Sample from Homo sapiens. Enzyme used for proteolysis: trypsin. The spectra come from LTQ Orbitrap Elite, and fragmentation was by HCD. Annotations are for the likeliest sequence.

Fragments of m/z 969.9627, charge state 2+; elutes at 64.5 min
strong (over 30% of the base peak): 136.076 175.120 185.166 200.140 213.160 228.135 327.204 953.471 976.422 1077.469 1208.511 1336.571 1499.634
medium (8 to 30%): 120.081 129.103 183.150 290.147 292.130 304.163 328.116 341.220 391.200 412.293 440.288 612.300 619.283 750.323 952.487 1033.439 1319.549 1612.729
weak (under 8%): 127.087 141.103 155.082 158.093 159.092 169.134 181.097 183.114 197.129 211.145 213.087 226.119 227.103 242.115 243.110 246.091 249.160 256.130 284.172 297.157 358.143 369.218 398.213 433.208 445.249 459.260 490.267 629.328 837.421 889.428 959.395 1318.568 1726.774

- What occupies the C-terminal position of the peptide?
  Arginine (R).

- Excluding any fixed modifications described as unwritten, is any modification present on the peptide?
  No, there is none to report.

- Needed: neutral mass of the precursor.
  That works out to 1937.911 Da: (m/z − 1.00728) × 2.

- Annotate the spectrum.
  327.204 b3+
976.422 y7+
175.120 y1+
1208.511 y9+
185.166 a2+
213.160 b2+
1499.634 y11+
1336.571 y10+
228.135 internal IN
200.140 internal IN-CO
136.076 imm(Y)
1077.469 y8+
304.163 y2+
750.323 y5+
1319.549 y10-NH3+
391.200 internal NLY
292.130 internal YQ
440.288 b4+
412.293 a4+
341.220 internal INL
619.283 y4+
1612.729 y12+
1318.568 y10-H2O+
227.103 internal PE
358.143 internal PEM
433.208 y3+
1726.774 y13+
159.092 imm(W)
158.093 y1-NH3+
959.395 y7-NH3+

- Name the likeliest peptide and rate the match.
  VINLYQMTPEMWEER [99%]

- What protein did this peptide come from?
  Merlin (NF2, P35240), residues 173 to 187.